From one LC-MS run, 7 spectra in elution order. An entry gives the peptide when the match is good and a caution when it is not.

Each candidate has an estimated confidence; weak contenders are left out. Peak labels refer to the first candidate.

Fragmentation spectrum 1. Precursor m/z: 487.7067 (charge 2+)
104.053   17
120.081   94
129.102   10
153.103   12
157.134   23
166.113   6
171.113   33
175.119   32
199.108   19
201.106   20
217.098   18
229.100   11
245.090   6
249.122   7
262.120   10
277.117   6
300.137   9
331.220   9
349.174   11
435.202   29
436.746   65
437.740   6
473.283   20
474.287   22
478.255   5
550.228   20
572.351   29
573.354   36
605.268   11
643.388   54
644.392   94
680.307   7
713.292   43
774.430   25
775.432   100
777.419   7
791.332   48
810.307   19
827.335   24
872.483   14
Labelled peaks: 104.053 imm(M), 120.081 imm(F), 175.119 y1, 245.090 b2-NH3, 262.120 b2, 435.202 y3, 550.228 y4, 713.292 y5, 810.307 y6-NH3, 827.335 y6
Likeliest peptide: FNYDMER (confidence 99%)
Error: +2.5 ppm
Looks chimeric with: TPMAVNALR, 2+, precursor 486.77. Ions: 199.108 b2, 473.283 y4, 572.351 y5, 643.388 y6, 774.430 y7

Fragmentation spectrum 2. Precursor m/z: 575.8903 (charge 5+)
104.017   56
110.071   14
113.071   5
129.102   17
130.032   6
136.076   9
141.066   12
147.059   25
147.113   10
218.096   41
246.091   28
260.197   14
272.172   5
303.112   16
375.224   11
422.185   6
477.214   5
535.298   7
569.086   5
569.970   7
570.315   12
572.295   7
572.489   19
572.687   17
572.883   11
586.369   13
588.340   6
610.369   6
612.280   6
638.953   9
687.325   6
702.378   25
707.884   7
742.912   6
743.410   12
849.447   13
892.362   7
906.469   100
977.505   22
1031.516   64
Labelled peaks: 110.071 imm(H), 136.076 imm(Y), 272.172 y2, 477.214 b8^2+, 572.489 prec-NH3^5+, 572.687 prec-NH3^5+ isotope, 572.883 prec-NH3^5+ 2nd isotope, 586.369 y5, 612.280 b11^2+, 638.953 b16^3+, 687.325 b6, 707.884 y11^2+
Likeliest peptide: RMVNEGHEVGNHTW[+15.9949]NHVYLSKVPR (confidence 60%) or RMVNEGHEVGNHTWNH[+15.9949]VYLSKVPR (confidence 25%)

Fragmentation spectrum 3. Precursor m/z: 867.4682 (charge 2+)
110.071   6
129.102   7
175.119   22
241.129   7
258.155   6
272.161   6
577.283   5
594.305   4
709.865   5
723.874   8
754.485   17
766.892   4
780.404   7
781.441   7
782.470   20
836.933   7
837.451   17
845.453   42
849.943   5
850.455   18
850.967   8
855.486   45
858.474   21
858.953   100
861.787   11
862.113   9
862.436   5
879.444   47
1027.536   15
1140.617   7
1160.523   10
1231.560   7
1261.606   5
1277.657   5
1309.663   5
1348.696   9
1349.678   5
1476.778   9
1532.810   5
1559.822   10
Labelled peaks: 110.071 imm(H), 175.119 y1, 241.129 b2-NH3, 258.155 b2, 577.283 b5-NH3, 594.305 b5, 723.874 b13^2+, 780.404 b14^2+, 855.486 y7, 858.474 prec-H2O^2+, 858.953 prec-NH3^2+, 879.444 b8, 1027.536 y9, 1140.617 y10, 1277.657 y11, 1309.663 b12, 1348.696 y12, 1476.778 y13, 1559.822 b14
Likeliest peptide: TRQAHIGDIITCHIR (confidence 99%)
Error: +3.7 ppm; Protein's organism: Akkermansia muciniphila

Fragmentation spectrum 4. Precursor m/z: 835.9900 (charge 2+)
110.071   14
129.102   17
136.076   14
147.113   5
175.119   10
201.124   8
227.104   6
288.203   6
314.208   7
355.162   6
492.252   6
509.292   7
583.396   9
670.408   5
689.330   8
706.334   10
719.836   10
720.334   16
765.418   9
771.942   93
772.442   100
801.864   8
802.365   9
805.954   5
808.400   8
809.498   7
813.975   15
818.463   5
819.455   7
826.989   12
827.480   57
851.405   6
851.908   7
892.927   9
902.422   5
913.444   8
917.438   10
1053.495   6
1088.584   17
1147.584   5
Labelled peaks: 129.102 y1-H2O, 147.113 y1, 201.124 b2, 314.208 b3, 583.396 b5, 670.408 b11^2+, 809.498 b7, 826.989 prec-H2O^2+, 827.480 prec-NH3^2+, 1088.584 y10
Likeliest peptide: TVLLRPELFNRGGAK (confidence 90%)
Error: +1.6 ppm; Protein's organism: Akkermansia muciniphila

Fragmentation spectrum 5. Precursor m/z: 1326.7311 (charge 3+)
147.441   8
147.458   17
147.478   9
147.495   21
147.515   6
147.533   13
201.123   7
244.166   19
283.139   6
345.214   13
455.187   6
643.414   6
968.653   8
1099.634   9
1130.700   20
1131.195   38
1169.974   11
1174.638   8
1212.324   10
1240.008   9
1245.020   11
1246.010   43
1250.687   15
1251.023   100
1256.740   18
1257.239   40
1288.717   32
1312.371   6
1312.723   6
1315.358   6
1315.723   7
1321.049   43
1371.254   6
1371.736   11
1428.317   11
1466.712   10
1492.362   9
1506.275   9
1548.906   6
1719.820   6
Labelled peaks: 201.123 a2, 244.166 y2, 283.139 int PNA, 345.214 y3, 455.187 int PNAGD, 643.414 y6, 968.653 y9, 1130.700 y22^2+, 1131.195 y22^2+ isotope, 1250.687 y36^3+, 1256.740 y24^2+, 1257.239 y24^2+ isotope, 1321.049 prec-NH3^3+, 1466.712 b14
Likeliest peptide: DIPNAGDEALKNLDHDGVIRIGAEVKPGDILVGKITPK (confidence 60%)

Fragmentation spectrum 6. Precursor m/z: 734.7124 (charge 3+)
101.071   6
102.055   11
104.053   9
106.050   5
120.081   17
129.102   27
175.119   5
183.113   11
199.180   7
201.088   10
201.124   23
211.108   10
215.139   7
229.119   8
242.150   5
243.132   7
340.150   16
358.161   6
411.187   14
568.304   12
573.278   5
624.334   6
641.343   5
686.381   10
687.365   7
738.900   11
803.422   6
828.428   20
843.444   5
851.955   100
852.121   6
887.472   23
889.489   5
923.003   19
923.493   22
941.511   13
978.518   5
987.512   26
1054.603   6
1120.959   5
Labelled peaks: 102.055 a1, 104.053 imm(M), 120.081 imm(F), 175.119 y1, 201.088 int EA, 201.124 a2, 211.108 b2-H2O, 229.119 b2, 340.150 b3-H2O, 358.161 b3, 411.187 b4-H2O, 738.900 y13^2+, 803.422 y14^2+, 843.444 y15-NH3^2+, 851.955 y15^2+, 887.472 y16^2+, 987.512 y18^2+
Likeliest peptide: EVEAAPEAMAAALFDLLRER (confidence 90%)
Error: +0.1 ppm; Protein's organism: Akkermansia muciniphila

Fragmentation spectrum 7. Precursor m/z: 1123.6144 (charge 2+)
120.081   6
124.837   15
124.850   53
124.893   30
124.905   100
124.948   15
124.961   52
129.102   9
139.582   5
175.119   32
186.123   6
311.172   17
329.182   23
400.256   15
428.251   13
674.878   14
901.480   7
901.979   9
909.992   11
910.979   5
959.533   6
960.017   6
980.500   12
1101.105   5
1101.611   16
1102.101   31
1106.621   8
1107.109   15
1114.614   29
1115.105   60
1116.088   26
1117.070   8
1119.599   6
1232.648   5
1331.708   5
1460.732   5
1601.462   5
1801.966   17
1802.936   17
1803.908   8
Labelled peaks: 120.081 imm(F), 175.119 y1, 311.172 b3-H2O, 329.182 b3, 400.256 a4, 428.251 b4, 674.878 y12^2+, 901.480 y16-NH3^2+, 901.979 y16-NH3^2+ isotope, 909.992 y16^2+, 959.533 y17^2+, 980.500 y9, 1114.614 prec-H2O^2+, 1115.105 prec-NH3^2+
Likeliest peptide: LTNVPMLEVLRFICSNAGLR (confidence 90%)
Error: +3.0 ppm; Protein's organism: Akkermansia muciniphila

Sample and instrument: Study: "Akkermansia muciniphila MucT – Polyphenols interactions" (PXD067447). organism=Akkermansia muciniphila ATCC BAA-835. Sample conditions: strain: MucT (ATCC BAA-835); material: cells; medium: basal medium; treatment: vehicle control; time: 12 h. The peptides result from digestion with trypsin. Recorded with HCD fragmentation (instrument: Orbitrap Exploris 480).